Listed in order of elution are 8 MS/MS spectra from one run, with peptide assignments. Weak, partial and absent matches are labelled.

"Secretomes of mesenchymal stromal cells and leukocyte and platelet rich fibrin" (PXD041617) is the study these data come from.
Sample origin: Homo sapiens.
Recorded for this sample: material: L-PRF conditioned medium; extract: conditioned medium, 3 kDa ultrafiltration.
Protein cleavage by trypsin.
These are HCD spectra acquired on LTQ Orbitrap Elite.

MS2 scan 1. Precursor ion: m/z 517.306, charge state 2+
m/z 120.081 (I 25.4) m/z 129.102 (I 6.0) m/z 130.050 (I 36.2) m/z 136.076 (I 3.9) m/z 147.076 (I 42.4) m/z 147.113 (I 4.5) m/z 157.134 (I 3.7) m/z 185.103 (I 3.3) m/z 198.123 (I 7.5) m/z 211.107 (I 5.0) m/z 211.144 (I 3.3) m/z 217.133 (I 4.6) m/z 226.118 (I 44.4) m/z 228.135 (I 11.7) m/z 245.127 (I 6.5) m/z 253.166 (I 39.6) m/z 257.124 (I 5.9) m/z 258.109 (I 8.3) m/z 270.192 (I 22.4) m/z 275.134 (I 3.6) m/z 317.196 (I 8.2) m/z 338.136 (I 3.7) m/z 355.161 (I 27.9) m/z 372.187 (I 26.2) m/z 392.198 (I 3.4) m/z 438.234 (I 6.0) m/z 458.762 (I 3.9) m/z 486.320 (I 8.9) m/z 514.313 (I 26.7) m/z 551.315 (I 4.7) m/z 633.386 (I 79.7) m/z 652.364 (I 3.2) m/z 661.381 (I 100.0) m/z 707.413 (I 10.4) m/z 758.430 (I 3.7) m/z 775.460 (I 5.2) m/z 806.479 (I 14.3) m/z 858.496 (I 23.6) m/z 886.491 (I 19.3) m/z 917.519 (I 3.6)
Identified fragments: 147.113: y1 +K; 438.234: y4 +SGF; 551.315: y5 +I; 707.413: y7 +GV; 806.479: y8 +V; 228.135: b2 +VQ; 129.102: y1-H2O; 917.519: y9-NH3; 458.762: y9-H2O++; 211.107: b2-NH3; 120.081: Imm-F
Suggested sequence: VQVGVISGFK
Match probability: 85%
Matched intensity: 14%; Protein's organism: Homo sapiens; Precursor neutral mass: 1032.597 Da; Termini: one end was not made by the enzyme

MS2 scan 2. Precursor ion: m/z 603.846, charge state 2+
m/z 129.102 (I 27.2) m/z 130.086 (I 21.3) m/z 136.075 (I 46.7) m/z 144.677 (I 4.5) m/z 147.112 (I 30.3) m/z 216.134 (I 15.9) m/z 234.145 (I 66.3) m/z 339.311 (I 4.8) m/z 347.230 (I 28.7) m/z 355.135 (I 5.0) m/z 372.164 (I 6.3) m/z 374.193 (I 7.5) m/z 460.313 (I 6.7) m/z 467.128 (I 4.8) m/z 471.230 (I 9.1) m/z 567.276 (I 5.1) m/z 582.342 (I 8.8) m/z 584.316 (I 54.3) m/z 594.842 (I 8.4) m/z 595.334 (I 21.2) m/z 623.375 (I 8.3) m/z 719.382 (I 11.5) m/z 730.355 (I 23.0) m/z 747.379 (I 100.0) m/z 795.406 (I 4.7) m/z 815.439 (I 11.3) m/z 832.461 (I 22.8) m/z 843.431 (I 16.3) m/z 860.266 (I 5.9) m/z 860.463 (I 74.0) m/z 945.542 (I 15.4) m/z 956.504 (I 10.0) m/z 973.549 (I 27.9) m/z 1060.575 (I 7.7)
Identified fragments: 147.112: y1 +K; 234.145: y2 +S; 347.230: y3 +L; 460.313: y4 +I; 623.375: y5 +Y; 372.164: b3 +(+43.01)-RGD; 471.230: b4 +V; 584.316: b5 +I; 747.379: b6 +Y; 374.193: b6++; 860.463: b7 +I; 973.549: b8 +L; 1060.575: b9 +S; 129.102: y1-H2O; 130.086: y1-NH3; 216.134: y2-H2O; 355.135: b3-NH3; 730.355: b6-NH3; 843.431: b7-NH3; 719.382: a6; 594.842: p-H2O++; 595.334: p-NH3++; 136.075: Imm-Y
Suggested sequence: (+43.01)-RGDVIYILSK
Match probability: 80%
Precursor neutral mass: 1205.677 Da

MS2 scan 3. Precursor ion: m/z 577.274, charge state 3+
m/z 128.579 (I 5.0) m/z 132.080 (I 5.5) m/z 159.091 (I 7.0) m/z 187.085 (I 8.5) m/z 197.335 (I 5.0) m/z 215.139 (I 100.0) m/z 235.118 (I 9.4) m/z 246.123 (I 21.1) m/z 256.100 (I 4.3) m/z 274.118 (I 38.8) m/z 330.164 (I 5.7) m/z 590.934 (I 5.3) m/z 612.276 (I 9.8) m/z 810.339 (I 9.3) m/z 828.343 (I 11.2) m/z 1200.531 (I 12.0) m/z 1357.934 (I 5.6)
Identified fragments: 215.139: y2 +PV; 330.164: y3 +D; 274.118: b2 +SW; 1200.531: b10; 246.123: a2; 235.118: internal-PH; 612.276: internal-PHTFE; 159.091: Imm-W
Suggested sequence: SWVPHTFESELSDPV
Match probability: 90%
Matched intensity: 77%; Protein's organism: Homo sapiens; Precursor neutral mass: 1728.800 Da; Termini: one end was not made by the enzyme

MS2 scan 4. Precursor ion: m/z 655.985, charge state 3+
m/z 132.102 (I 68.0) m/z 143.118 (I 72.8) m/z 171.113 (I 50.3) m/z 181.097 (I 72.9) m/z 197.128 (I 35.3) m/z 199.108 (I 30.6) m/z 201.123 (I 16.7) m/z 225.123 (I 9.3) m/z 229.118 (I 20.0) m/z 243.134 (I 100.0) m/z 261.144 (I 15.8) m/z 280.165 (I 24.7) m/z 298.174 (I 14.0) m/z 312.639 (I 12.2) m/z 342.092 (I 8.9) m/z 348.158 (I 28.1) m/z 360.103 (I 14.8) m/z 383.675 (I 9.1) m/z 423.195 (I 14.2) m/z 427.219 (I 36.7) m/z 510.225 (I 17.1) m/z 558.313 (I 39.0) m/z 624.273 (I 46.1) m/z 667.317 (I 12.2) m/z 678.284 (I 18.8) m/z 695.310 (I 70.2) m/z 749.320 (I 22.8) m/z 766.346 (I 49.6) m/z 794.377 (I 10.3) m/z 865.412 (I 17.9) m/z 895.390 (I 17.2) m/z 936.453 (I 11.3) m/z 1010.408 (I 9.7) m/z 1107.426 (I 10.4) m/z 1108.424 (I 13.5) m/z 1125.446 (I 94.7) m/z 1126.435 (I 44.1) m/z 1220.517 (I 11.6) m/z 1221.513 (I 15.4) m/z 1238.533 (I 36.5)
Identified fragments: 132.102: y1 +L; 261.144: y2 +E; 558.313: y5 +PTV; 171.113: b2 +AV; 794.377: b8; 865.412: b9 +A; 936.453: b10 +A; 243.134: y2-H2O; 143.118: a2; 280.165: internal-PTV-H2O; 298.174: internal-PTV; 342.092: internal-EDD-H2O; 360.103: internal-EDD; 423.195: internal-PPNN; 427.219: internal-DLPT; 624.273: internal-PPNNSN
Suggested sequence: AVPPNNSNAAEDDLPTVEL
Match probability: 90%
Matched intensity: 45%; Protein's organism: Homo sapiens; Precursor neutral mass: 1964.933 Da; Termini: one end was not made by the enzyme

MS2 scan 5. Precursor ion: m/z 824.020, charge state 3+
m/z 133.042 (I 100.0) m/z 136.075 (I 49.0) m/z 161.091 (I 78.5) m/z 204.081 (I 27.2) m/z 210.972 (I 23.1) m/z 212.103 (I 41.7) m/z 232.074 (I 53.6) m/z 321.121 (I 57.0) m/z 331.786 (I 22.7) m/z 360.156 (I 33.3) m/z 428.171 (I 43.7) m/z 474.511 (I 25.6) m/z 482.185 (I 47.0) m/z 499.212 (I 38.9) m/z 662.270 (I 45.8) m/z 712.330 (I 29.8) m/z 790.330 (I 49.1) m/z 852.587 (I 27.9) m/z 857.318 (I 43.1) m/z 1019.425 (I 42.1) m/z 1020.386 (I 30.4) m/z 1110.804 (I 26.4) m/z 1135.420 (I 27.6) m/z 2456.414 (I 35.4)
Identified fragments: 161.091: y2 +AA; 321.121: y3 +C(+57.02); 212.103: b2 +NP; 428.171: b4 +TD; 499.212: b5 +A; 662.270: b6 +Y; 790.330: b7 +Q; 482.185: b5-NH3; 204.081: internal-C(+57.02)A-CO; 232.074: internal-C(+57.02)A; 133.042: Imm-C(cam); 136.075: Imm-Y
Suggested sequence: NPTDAYQLNYDMHNPFDIC(+57.02)AA
Match probability: 90%
Matched intensity: 63%; Protein's organism: Homo sapiens; Precursor neutral mass: 2469.038 Da; Termini: one end was not made by the enzyme

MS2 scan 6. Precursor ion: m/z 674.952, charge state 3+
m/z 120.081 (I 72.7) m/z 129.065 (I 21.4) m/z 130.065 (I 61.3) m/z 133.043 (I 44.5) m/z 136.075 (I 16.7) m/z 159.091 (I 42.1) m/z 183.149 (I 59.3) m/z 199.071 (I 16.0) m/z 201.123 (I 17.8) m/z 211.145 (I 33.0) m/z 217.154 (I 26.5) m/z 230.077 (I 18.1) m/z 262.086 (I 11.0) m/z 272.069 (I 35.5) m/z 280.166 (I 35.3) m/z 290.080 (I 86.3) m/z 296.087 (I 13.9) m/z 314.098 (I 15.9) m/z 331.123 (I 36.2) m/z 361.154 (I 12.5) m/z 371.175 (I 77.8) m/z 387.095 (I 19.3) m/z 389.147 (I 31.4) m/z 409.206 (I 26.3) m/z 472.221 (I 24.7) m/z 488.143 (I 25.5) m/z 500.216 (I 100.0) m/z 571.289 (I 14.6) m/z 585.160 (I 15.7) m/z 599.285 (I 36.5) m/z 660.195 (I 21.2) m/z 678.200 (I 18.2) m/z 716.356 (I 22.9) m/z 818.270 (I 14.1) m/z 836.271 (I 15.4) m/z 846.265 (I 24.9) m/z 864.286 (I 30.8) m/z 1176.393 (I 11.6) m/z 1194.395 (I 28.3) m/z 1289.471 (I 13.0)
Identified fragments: 217.154: y2 +VV; 716.356: y6; 290.080: b2 +EC(+57.02); 678.200: b6; 864.286: b7 +W; 1194.395: b10 +TND; 272.069: b2-H2O; 387.095: b3-H2O; 488.143: b4-H2O; 660.195: b6-H2O; 846.265: b7-H2O; 1176.393: b10-H2O; 1289.471: b11-H2O; 262.086: a2; 331.123: internal-TND; 371.175: internal-PIC(+57.02); 389.147: internal-C(+57.02)EV; 500.216: internal-PIC(+57.02)E; 599.285: internal-PIC(+57.02)EV; 133.043: Imm-C(cam); 159.091: Imm-W
Suggested sequence: EC(+57.02)DTDGWTNDIPIC(+57.02)EVV
Match probability: 90%
Matched intensity: 60%; Protein's organism: Homo sapiens; Precursor neutral mass: 2021.834 Da; Termini: one end was not made by the enzyme

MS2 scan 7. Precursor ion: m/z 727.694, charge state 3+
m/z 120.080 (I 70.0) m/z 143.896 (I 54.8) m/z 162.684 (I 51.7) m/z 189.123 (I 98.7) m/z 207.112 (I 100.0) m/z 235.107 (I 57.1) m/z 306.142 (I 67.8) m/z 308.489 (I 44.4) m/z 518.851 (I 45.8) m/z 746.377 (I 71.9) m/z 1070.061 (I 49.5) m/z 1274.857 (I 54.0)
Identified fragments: 189.123: y2 +AV; 235.107: b2 +SF; 306.142: b3 +A; 746.377: b8; 207.112: a2; 120.080: Imm-F
Suggested sequence: SFAAGIQALGGTNINDAM(+15.99)LMAV
Match probability: 35%
Could also be: SFAAGIQALGGTNINDAMLM(+15.99)AV (confidence 25%)
Precursor neutral mass: 2180.060 Da

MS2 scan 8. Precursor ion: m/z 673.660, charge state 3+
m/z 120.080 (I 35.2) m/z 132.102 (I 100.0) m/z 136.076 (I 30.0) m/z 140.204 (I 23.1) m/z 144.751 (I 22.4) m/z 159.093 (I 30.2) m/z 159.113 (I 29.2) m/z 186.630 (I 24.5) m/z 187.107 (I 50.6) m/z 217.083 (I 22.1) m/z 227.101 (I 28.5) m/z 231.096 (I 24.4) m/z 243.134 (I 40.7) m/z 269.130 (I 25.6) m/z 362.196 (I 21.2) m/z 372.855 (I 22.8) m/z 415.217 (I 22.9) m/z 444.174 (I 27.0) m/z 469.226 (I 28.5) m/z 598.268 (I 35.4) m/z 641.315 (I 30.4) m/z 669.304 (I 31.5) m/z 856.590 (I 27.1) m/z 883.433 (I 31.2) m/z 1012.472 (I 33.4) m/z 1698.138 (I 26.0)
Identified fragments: 132.102: y1 +L; 362.196: y3 +TE; 187.107: b2 +VS; 415.217: b4 +LD; 641.315: b6 +PE; 883.433: b8 +LE; 1012.472: b9 +E; 243.134: y2-H2O; 159.113: a2; 217.083: internal-DT; 227.101: internal-PE; 231.096: internal-TE; 469.226: internal-PELE; 598.268: internal-PELEE; 669.304: internal-PELEEA
Suggested sequence: VSLDPELEEALTSASDTEL
Match probability: 90%
Matched intensity: 64%; Protein's organism: Homo sapiens; Precursor neutral mass: 2017.958 Da; Termini: one end was not made by the enzyme